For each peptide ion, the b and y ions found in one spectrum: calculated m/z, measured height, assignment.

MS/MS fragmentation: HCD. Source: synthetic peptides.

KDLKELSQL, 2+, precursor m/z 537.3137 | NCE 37
132.102 80 y1
244.129 61 b2
260.160 34 y2
347.193 26 y3
357.213 100 b3
364.221 19 b6^2
407.737 47 b7^2
460.277 5 y4
471.766 17 b8^2
485.308 53 b4
589.319 4 y5
614.351 37 b5
717.414 31 y6
727.435 64 b6
814.467 69 b7
830.498 26 y7
942.525 28 b8
945.525 32 y8

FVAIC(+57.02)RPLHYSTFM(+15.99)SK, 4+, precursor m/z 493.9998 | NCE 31
147.113 9 y1
234.145 12 y2
247.144 19 b2
318.181 4 b3
381.180 9 y3
508.729 11 y8^2
514.911 2 y12^3
528.249 8 y4
531.606 4 b13^3
547.800 3 b9^2
552.606 13 y13^3
576.285 100 y14^3
591.296 6 b5
609.308 25 y15^3
613.797 6 y10^2
629.296 16 y5
691.848 5 y11^2
716.328 40 y6
771.863 42 y12^2
796.906 10 b13^2
863.924 11 y14^2
879.392 30 y7
957.534 3 b8
1016.451 2 y8

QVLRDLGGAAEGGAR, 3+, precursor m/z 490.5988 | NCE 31
152.092 1 y3^2
175.119 13 y1
180.603 1 y4^2
228.134 4 b2
245.124 1 y5^2
246.156 3 y2
249.163 1 b4^2
280.643 7 y6^2
303.178 9 y3
306.677 1 b5^2
316.162 1 y7^2
341.218 1 b3
360.199 100 y4
391.730 1 b7^2
420.240 4 b8^2
455.759 2 b9^2
489.242 84 y5
497.319 2 b4
560.279 66 y6
565.289 9 y12^2
612.346 7 b5
612.820 2 b13^2
621.831 88 y13^2
631.316 11 y7
671.365 17 y14^2
688.337 14 y8
725.430 3 b6
745.359 25 y9
782.452 5 b7
839.473 13 b8
858.443 6 y10
910.510 11 b9
973.470 2 y11
981.548 4 b10

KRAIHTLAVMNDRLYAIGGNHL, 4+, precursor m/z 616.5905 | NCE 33
132.102 9 y1
269.161 47 y2
274.177 2 b7^3
285.203 2 b2
303.695 100 b5^2
305.669 2 y6^2
354.219 73 b6^2
356.240 2 b3
383.204 6 y3
410.761 71 b7^2
440.225 7 y4
446.280 65 b8^2
469.325 7 b4
495.814 25 b9^2
497.247 34 y5
502.949 3 b13^3
540.644 3 b14^3
557.312 10 y10^2
561.334 4 b10^2
594.998 5 b15^3
606.383 32 b5
610.331 11 y6
614.825 2 y11^2
618.356 2 b11^2
618.677 13 b16^3
656.372 1 b17^3
671.847 14 y12^2
675.379 4 b18^3
675.869 2 b12^2
681.368 8 y7
694.386 3 b19^3
707.431 2 b6
727.053 3 y20^3
732.400 7 b20^3
737.367 30 y13^2
753.920 1 b13^2
786.901 30 y14^2
810.462 2 b14^2
822.420 62 y15^2
844.431 3 y8
878.962 18 y16^2
891.552 2 b8
891.993 4 b15^2
927.512 13 b16^2
929.486 9 y17^2
957.515 2 y9
984.054 3 b17^2
1012.565 1 b18^2
1041.075 10 b19^2
1098.097 1 b20^2

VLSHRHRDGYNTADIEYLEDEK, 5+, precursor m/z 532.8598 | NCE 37
147.113 15 y1
276.155 15 y2
391.182 10 y3
445.894 2 b11^3
501.273 13 b8^2
520.225 23 y4
541.598 2 b14^3
611.315 6 b10^2
633.309 20 y5
668.337 17 b11^2
718.861 7 b12^2
754.379 7 b13^2
796.372 16 y6
811.893 100 b14^2
868.435 7 b15^2
932.956 9 b16^2

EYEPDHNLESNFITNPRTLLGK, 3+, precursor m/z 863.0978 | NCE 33
147.113 14 y1
204.134 38 y2
293.113 25 b2
317.218 12 y3
392.756 10 y7^2
422.156 5 b3
430.302 2 y4
449.777 4 y8^2
500.301 15 y9^2
531.350 3 y5
556.843 6 y10^2
564.236 4 b9^2
607.752 2 b10^2
630.377 5 y11^2
664.773 3 b11^2
687.451 2 y6
730.915 4 y13^2
738.307 10 b12^2
771.294 4 b6
784.504 49 y7
795.436 5 y14^2
885.337 7 b7
898.547 26 y8
908.999 7 y16^2
977.529 10 y17^2
998.421 7 b8
999.595 100 y9
1035.042 3 y18^2
1083.569 27 y19^2
1112.679 29 y10
1127.464 12 b9
1192.579 6 b20^2
1214.496 4 b10
1259.747 8 y11
1328.539 18 b11
1373.790 4 y12
1460.822 7 y13
1475.607 9 b12
1589.865 3 y14

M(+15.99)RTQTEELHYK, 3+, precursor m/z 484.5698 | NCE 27
147.113 29 y1
203.099 7 b3^2
267.129 20 b4^2
280.663 17 y4^2
310.176 37 y2
317.652 24 b5^2
345.184 11 y5^2
405.191 10 b3
409.706 8 y6^2
447.235 48 y3
460.230 19 y7^2
533.250 68 b4
560.319 48 y4
571.767 21 b9^2
634.298 35 b5
689.362 100 y5
763.340 21 b6
818.404 48 y6
892.383 13 b7
919.452 37 y7
1005.467 17 b8

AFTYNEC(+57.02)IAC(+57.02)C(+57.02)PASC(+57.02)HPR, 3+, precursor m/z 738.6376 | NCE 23
219.113 21 b2
272.172 4 y2
320.160 18 b3
412.695 4 y7^2
608.244 14 y10^2
744.802 23 y12^2
809.323 13 y13^2
824.383 7 y7
866.345 48 y14^2
947.876 49 y15^2
998.400 100 y16^2

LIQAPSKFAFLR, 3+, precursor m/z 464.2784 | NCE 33
175.119 26 y1
218.139 1 y3^2
227.175 23 b2
288.203 9 y2
327.192 1 y5^2
355.234 7 b3
391.240 15 y6^2
426.271 2 b4
434.756 12 y7^2
435.271 27 y3
443.263 1 b8^2
483.282 100 y8^2
506.309 47 y4
518.801 45 y9^2
582.830 15 y10^2
639.372 18 y11^2
653.377 88 y5
781.472 23 y6
868.504 38 y7
885.519 1 b8
965.557 99 y8
1036.594 14 y9
1164.652 1 y10

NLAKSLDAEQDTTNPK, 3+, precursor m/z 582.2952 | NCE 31
147.113 67 y1
228.134 43 b2
244.166 69 y2
299.171 18 b3
358.208 17 y3
407.227 36 b8^2
459.256 20 y4
502.238 12 y9^2
560.304 45 y5
593.291 13 b11^2
675.331 100 y6
723.857 20 y13^2
742.409 33 b7
759.376 49 y14^2
803.389 63 y7
813.446 25 b8
942.489 19 b9

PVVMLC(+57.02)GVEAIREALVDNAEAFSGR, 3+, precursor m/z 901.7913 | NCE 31
175.119 5 y1
197.128 100 b2
232.140 1 y2
296.197 80 b3
319.172 3 y3
427.237 34 b4
466.241 3 y4
533.252 1 y10^2
537.278 10 y5
540.321 14 b5
666.321 5 y6
700.352 6 b6
727.878 4 b13^2
737.358 3 y7
757.374 2 b7
763.397 6 b14^2
767.884 4 y14^2
819.939 4 b15^2
824.426 5 y15^2
851.401 26 y8
856.442 2 b8
859.945 12 y16^2
869.473 2 b16^2
924.466 17 y17^2
966.428 11 y9
974.000 8 y18^2
1002.511 49 y19^2
1056.522 2 b10
1065.496 6 y10
1082.526 78 y20^2
1119.567 2 b21^2
1139.068 60 y21^2
1178.580 5 y11
1204.589 75 y22^2
1249.617 6 y12
1254.123 78 y23^2
1303.657 10 y24^2
1378.660 2 y13

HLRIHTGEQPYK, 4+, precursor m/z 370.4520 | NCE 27
147.113 33 y1
204.118 17 y3^2
219.803 5 b5^3
251.150 10 b2
253.486 6 b6^3
272.493 8 b7^3
310.176 42 y2
315.507 21 b8^3
329.201 44 b5^2
379.725 13 b6^2
407.229 65 y3
408.235 65 b7^2
472.757 100 b8^2
520.335 5 b4
536.786 11 b9^2
657.394 11 b5
721.352 1 y6
758.442 1 b6
815.464 1 b7
944.506 1 b8